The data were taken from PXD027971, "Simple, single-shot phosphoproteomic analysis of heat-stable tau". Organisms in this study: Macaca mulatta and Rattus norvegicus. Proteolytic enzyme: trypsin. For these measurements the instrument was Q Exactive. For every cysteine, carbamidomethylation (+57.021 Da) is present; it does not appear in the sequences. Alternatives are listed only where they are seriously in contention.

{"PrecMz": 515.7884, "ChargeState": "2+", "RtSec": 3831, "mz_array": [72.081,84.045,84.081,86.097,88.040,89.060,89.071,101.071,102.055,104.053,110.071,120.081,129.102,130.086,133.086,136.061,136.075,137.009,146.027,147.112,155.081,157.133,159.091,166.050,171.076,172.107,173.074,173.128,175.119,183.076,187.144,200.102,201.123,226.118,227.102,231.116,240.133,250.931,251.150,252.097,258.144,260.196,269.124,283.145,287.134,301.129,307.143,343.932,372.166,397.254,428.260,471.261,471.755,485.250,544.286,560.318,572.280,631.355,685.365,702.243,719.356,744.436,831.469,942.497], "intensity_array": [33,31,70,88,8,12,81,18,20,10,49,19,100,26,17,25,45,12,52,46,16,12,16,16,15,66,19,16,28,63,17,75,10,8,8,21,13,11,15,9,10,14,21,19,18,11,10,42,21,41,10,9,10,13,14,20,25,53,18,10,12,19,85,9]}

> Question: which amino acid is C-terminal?
Lysine, written K.

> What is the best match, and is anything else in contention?
AQSIAYHLK (99%)

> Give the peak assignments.
129.102 = y1-H2O; 86.097 = Imm-L/I; 831.469 = y7; 200.102 = b2; 84.081 = Imm-K-NH3; 172.107 = a2; 183.076 = b2-NH3; 631.355 = y5; 110.071 = Imm-H; 147.112 = y1; 136.075 = Imm-Y; 397.254 = y3; 84.045 = Imm-Q-NH3; 130.086 = y1-NH3; 372.166 = internal-AYH; 269.124 = b3-H2O; 560.318 = y4; 744.436 = y6; 287.134 = b3; 101.071 = Imm-Q; 173.128 = internal-SI-CO; 251.150 = internal-HL; 260.196 = y2; 485.250 = internal-IAYH; 301.129 = internal-YH; 201.123 = internal-SI; 471.755 = y8-NH3 2+; 942.497 = y8-NH3

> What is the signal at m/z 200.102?
Identity of m/z 200.102: b2 - the first 2 residues (AQ), charge 1+.

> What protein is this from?
SPARC-like protein 1 (SPARCL1, F6R2E7, Macaca mulatta), residues 371 to 379 (shared; other genes: 1).